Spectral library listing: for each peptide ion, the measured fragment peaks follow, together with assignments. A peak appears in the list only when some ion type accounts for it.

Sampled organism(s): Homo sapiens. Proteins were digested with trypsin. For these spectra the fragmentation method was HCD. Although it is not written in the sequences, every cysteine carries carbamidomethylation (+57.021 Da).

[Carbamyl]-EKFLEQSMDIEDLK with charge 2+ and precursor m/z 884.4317
    '129.1021': 29 y1-H2O
    '130.0867': 11 y1-NH3
    '147.1129': 24 y1
    '201.1231': 15 int(DI-CO)
    '229.1182': 12 int(DI)
    '233.1650': 21 int(FL-CO)
    '243.1333': 21 int(LE)
    '260.1967': 39 y2
    '261.1590': 20 int(FL)
    '283.1399': 100 b2-H2O
    '284.1221': 50 b2-NH3
    '301.1504': 39 b2
    '358.1601': 12 int(DIE)
    '375.2231': 29 y3
    '390.2003': 13 int(FLE)
    '430.2084': 91 b3-H2O
    '448.2187': 48 b3
    '504.2682': 40 y4
    '543.2946': 12 b4-H2O
    '617.3511': 32 y5
    '732.3746': 26 y6
    '863.4212': 35 y7
    '950.4479': 68 y8
    '1060.5002': 19 y9-H2O
    '1061.4768': 49 y9-NH3
    '1078.5062': 47 y9
    '1189.5453': 27 y10-H2O
    '1207.5499': 86 y10
    '1320.6285': 61 y11
    '1449.6908': 10 y12-H2O
    '1467.7002': 72 y12
How sure: 98%

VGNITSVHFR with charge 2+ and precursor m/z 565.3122
    '110.0723': 6 immonium H
    '120.0816': 2 immonium F
    '129.1031': 14 a2
    '157.0981': 9 b2
    '158.0925': 2 y1-NH3
    '172.0725': 7 int(GN)
    '175.1200': 14 y1
    '200.1406': 14 int(NI-CO)
    '215.1397': 2 int(IT)
    '228.1358': 3 int(NI)
    '237.1361': 2 int(VH)
    '243.1468': 2 a3
    '271.1415': 37 b3
    '285.1593': 1 int(GNI)
    '305.1620': 2 y2-NH3
    '322.1892': 12 y2
    '324.1679': 2 int(SVH)
    '356.2311': 10 a4
    '373.7024': 3 y6++
    '384.2274': 2 b4
    '425.2177': 4 int(TSVH)
    '442.2223': 5 y3-NH3
    '459.2489': 17 y3
    '507.2679': 2 y9-NH3++
    '515.7787': 2 y9++
    '558.3187': 12 y4
    '628.3246': 3 y5-NH3
    '645.3506': 43 y5
    '728.3892': 4 y6-H2O
    '729.3733': 6 y6-NH3
    '746.3986': 100 y6
    '841.4771': 2 y7-H2O
    '859.4827': 15 y7
    '973.5261': 5 y8
    '1013.5202': 4 y9-NH3
    '1030.5474': 8 y9
How sure: 99%

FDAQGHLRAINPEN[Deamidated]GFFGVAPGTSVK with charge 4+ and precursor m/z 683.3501
    '110.0719': 14 immonium H
    '120.0813': 100 immonium F
    '129.1027': 23 y1-H2O
    '130.0868': 8 y1-NH3
    '147.1132': 16 y1
    '157.0977': 8 int(GV)
    '159.1133': 30 int(SV-CO)
    '171.1131': 5 int(VA)
    '186.0878': 11 int(QG)
    '187.1082': 7 int(SV)
    '227.1033': 6 int(PE)
    '228.1342': 5 int(IN)
    '251.1494': 6 int(HL)
    '263.1022': 6 b2
    '294.6718': 32 y6++
    '330.1902': 7 y7++
    '343.1631': 5 int(PGTS)
    '399.1509': 5 int(PEN[Deamidated]G)
    '442.2302': 5 int(PGTSV)
    '588.3367': 60 y6
    '612.3170': 9 b11++
    '659.3746': 32 y7
    '725.3698': 9 b13++
    '758.4409': 4 y8
    '782.8814': 6 b14++
    '811.3896': 21 b15++
    '815.4647': 18 y9
    '884.9258': 23 b16++
    '962.5331': 7 y10
    '986.9708': 20 b18++
    '1109.5966': 5 b10
    '1223.6287': 12 b11
How sure: 99%

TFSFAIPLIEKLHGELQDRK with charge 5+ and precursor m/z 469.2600
    '110.0719': 26 immonium H
    '120.0812': 100 immonium F
    '129.1026': 54 y1-H2O
    '130.0863': 10 y1-NH3
    '147.1130': 11 y1
    '221.1285': 52 a2
    '249.1237': 13 b2
    '303.2152': 25 y2
    '306.1451': 10 int(SFA)
    '318.1443': 13 b3-H2O
    '465.2132': 10 b4-H2O
    '491.7599': 18 y8++
    '536.2493': 21 b5-H2O
    '546.2988': 12 y4
    '548.2993': 14 y9++
    '559.3253': 13 y14+++
    '612.3542': 19 y10++
    '659.3771': 16 y5
    '667.8599': 9 y11-H2O++
    '668.3621': 13 y11-NH3++
    '676.8702': 19 y11++
    '677.3713': 20 y11++ isotope
    '733.4077': 31 y12++
    '789.9499': 24 y13++
    '845.4493': 46 y7
    '982.5078': 32 y8
    '1095.6018': 18 y9
How sure: 90%